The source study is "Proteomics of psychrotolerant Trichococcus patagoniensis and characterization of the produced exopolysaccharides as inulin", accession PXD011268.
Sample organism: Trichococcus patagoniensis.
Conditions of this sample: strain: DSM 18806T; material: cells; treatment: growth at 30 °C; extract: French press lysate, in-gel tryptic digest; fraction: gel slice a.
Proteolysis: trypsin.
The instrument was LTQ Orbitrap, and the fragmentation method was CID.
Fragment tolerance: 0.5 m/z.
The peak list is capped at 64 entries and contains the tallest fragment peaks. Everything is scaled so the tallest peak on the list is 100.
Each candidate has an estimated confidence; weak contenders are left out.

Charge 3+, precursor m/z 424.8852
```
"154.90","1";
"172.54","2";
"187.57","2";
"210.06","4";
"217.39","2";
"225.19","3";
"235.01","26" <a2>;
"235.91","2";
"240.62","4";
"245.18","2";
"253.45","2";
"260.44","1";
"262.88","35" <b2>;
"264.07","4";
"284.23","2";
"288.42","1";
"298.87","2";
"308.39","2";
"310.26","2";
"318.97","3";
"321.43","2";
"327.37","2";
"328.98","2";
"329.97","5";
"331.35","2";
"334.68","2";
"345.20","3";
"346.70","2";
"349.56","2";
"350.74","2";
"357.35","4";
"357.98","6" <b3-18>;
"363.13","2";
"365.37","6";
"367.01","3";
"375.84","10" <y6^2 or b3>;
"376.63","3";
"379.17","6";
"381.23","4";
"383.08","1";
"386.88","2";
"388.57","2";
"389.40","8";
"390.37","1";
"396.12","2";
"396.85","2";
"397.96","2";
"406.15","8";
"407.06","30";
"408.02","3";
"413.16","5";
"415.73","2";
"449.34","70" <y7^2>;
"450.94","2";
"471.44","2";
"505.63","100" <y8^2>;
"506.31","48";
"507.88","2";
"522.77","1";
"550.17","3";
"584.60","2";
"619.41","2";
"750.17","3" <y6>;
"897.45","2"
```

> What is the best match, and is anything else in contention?
DFLFNFDKAR
Conf.: 99%
Next best: nothing close

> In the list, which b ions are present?
b2.